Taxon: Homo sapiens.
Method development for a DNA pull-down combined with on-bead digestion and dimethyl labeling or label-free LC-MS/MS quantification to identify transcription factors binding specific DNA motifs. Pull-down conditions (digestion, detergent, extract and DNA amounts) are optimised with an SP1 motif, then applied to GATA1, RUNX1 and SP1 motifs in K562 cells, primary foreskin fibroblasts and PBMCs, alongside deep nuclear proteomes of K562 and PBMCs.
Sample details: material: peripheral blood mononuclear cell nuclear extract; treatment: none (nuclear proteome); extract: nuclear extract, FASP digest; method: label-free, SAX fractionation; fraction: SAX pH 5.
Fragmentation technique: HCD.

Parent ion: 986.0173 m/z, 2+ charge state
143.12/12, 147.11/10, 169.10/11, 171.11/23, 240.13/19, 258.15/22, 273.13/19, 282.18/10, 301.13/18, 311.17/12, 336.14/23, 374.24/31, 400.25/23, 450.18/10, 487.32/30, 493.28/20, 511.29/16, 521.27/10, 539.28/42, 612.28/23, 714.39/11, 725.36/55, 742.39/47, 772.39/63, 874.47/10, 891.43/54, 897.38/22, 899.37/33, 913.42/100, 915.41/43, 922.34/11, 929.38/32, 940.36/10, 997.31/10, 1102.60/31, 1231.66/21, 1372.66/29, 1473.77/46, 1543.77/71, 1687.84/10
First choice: GILGSPSQEDLNC[+57.0215]IINLK [probable, 90%]
Theoretical neutral mass: 1970.0143 Da | Error: +2.9 ppm | Matched intensity: 29% | Cleavages seen: 7 of 17 | Protein: Mitogen-activated protein kinase 1 (MAPK1, P28482) | Taxon: Homo sapiens | Observed mass: 1970.020 Da | Order not shown by the fragments: G1-I2, G4-S5, P6-E9, D10-I14, N16-L17
Peaks accounted for:
- 143.12: a2
- 147.11: y1
- 171.11: b2
- 240.13: internal LGS-H2O
- 258.15: internal LGS
- 374.24: y3
- 487.32: y4
- 772.39: y13^2
- 1102.60: y9
- 1543.77: y13
- 1687.84: y15